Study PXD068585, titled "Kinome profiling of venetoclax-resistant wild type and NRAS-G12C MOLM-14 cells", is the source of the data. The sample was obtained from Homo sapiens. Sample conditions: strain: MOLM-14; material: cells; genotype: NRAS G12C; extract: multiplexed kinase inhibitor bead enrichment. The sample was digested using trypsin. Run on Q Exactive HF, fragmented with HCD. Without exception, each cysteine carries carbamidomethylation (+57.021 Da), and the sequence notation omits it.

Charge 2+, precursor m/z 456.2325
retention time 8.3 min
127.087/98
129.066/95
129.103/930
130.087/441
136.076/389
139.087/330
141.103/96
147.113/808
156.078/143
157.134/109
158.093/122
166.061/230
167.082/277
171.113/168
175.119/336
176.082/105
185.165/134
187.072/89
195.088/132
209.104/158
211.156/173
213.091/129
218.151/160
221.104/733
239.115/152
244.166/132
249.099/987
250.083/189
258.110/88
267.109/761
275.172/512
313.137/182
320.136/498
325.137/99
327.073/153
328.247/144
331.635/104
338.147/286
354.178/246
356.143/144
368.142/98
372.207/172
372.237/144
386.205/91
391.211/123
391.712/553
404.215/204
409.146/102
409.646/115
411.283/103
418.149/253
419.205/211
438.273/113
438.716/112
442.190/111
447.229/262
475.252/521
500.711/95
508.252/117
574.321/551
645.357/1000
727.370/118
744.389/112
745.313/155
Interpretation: EHAVAEGAK
Confidence in the match: very strong, 99%
Mods: none
Mass error: -0.4 ppm
Share of listed intensity explained: 58%
Backbone bonds with an ion: 8 of 8
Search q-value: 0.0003
Protein: Serine/threonine-protein kinase N1 (PKN1, Q16512)
Location: 225-233
Taxon: Homo sapiens
Specificity: one end was not made by the enzyme
Ion assignments: 129.07 -> GA internal | 129.10 -> y(1)-18 | 130.09 -> y(1)-17 | 147.11 -> y(1) | 171.11 -> AV internal | 187.07 -> EG internal | 209.10 -> HA internal | 218.15 -> y(2) | 239.12 -> a(2) | 249.10 -> b(2)-18 | 258.11 -> AEG internal | 267.11 -> b(2) | 275.17 -> y(3) | 320.14 -> b(3)-18 | 338.15 -> b(3) | 386.21 -> y(4)-18 | 391.71 -> y(8)^2+ | 404.22 -> y(4) | 419.21 -> b(4)-18 | 447.23 -> precursor-18^2+ | 475.25 -> y(5) | 508.25 -> b(5) | 574.32 -> y(6) | 645.36 -> y(7)